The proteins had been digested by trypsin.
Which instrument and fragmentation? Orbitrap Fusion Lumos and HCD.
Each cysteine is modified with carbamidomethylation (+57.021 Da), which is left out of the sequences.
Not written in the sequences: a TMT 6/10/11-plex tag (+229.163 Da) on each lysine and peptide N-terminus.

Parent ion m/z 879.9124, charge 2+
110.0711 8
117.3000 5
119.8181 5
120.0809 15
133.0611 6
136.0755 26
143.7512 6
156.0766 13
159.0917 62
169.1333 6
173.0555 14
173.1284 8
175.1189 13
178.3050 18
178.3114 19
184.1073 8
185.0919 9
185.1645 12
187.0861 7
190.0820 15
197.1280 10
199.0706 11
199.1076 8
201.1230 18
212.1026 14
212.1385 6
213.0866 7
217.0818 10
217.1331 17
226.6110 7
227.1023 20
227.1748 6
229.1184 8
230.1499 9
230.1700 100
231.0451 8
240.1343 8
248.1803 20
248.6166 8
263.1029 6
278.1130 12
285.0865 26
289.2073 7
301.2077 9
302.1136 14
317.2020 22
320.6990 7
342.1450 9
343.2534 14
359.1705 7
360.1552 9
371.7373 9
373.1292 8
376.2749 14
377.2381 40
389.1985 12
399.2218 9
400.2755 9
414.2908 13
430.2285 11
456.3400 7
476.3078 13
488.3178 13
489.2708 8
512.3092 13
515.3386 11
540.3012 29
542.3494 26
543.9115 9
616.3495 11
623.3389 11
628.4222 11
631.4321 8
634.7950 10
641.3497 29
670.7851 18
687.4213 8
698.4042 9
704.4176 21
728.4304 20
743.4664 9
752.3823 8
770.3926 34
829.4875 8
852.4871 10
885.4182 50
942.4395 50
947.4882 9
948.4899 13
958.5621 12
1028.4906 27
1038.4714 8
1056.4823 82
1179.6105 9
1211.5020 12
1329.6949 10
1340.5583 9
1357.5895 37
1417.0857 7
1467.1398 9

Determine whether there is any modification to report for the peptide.
No modification to report.

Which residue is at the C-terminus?
N, asparagine.

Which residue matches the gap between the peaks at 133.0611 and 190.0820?
It works out to 57.0209, which fits glycine (G) (residue mass 57.0215).

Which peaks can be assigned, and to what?
whole tag	230.1700
b(7)	1056.4823
imm W	159.0917
b(5)	885.4182
b(6)	942.4395
b(1)	377.2381
b(9)	1357.5895
b(4)	770.3926
b(3)	641.3497
b(2)	540.3012
a(7)	1028.4906
imm Y	136.0755
imm F	120.0809
y(2)	190.0820
y(2)-NH3	173.0555
a(2)	512.3092
b(3)-H2O	623.3389
b(9)-NH3	1340.5583
b(4)-H2O	752.3823
b(7)-H2O	1038.4714
y(1)	133.0611

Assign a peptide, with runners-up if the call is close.
FYTEDGNWDLVGN - 99%

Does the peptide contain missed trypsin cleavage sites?
No.

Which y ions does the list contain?
y1 and y2.

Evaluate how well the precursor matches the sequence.
The error is +0.2 ppm, given a calculated m/z of 879.9123.